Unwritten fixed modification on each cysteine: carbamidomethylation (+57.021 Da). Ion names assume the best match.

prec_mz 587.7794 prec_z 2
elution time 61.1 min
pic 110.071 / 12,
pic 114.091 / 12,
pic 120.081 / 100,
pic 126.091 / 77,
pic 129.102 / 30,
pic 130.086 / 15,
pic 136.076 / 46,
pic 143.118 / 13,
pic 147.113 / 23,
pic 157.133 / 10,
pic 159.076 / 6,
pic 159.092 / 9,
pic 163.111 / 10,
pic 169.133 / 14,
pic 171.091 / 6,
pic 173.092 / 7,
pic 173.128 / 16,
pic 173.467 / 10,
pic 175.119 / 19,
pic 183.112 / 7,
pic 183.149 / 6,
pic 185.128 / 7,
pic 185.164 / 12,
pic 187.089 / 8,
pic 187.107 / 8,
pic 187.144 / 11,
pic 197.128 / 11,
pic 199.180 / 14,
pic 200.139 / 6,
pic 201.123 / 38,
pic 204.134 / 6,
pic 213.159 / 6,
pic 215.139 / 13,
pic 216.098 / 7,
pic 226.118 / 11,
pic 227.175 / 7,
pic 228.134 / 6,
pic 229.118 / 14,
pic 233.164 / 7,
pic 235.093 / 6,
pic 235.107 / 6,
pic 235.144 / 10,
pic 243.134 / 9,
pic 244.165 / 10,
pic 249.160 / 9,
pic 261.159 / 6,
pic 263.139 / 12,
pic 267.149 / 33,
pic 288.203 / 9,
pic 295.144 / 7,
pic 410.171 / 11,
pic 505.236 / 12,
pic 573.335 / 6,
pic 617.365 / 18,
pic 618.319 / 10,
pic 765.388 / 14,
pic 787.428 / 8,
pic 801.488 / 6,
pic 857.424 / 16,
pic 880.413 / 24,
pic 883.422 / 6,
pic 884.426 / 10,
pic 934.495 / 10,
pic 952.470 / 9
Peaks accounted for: 175.119 -> y1 +R | 505.236 -> y4 +SEN | 618.319 -> y5 +L | 765.388 -> y6 +F | 880.413 -> y7 +D | 295.144 -> b2 +FF | 410.171 -> b3 +D | 267.149 -> a2 | 120.081 -> imm F
Shortlist:
#1 FFDFLSENR [99%]
Modified residues: none
Error: -1.0 ppm
Matched intensity: 25%
Bonds covered: 5 of 8
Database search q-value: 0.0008
Precursor neutral mass: 1173.544 Da

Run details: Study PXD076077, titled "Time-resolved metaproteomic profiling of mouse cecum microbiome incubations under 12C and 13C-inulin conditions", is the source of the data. Cleaved with trypsin. Mass spectrometer: Orbitrap Fusion. Fragmentation method: HCD.